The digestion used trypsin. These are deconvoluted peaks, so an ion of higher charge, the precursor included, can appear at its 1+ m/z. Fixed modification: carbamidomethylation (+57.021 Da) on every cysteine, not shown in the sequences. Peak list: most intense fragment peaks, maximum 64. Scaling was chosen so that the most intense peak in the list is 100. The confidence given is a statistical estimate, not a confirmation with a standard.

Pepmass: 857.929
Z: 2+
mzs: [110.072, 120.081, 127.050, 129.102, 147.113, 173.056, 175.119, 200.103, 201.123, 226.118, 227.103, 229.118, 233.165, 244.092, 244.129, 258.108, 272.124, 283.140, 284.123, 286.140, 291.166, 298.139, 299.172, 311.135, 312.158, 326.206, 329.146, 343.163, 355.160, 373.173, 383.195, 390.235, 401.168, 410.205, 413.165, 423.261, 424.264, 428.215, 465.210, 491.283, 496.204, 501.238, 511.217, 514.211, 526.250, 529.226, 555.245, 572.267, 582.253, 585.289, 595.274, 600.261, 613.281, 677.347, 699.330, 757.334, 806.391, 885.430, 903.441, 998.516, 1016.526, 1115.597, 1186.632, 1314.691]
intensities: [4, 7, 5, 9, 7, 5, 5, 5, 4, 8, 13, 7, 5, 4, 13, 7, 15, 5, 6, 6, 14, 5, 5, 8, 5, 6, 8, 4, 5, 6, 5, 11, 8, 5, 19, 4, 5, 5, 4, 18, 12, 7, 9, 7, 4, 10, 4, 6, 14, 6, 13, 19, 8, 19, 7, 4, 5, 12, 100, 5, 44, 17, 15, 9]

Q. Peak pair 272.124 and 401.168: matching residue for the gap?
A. Peak-to-peak difference 129.044; matches glutamate (E), residue mass 129.043.

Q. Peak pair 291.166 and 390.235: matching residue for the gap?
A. Taking the difference yields 99.069, in agreement with valine (V), residue mass 99.068.

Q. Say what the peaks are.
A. 129.10 [y1-H2O], 147.11 [y1], 173.06 [b2], 200.10 [GAA internal], 201.12 [TV internal], 227.10 [PE internal], 229.12 [VE internal], 244.13 [a3], 258.11 [EGA internal], 272.12 [b3], 284.12 [PEG internal], 286.14 [GVE internal], 291.17 [y3], 299.17 [GAAV internal], 329.15 [EGAA internal], 343.16 [GVEG internal], 373.17 [a4], 390.24 [y4], 401.17 [b4], 413.17 [PEGE internal], 491.28 [y5], 511.22 [b6-H2O], 514.21 [PEGET internal], 529.23 [b6], 572.27 [a7], 582.25 [b7-H2O], 600.26 [b7], 613.28 [PEGETV internal], 677.35 [y7], 699.33 [b8], 806.39 [y8], 885.43 [y9-H2O], 903.44 [y9], 998.52 [y10-H2O], 1016.53 [y10], 1115.60 [y11], 1186.63 [y12], 1314.69 [y14]

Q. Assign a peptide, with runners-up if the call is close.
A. N(deam)GVEGAAVLPEGETVGSK, 0.99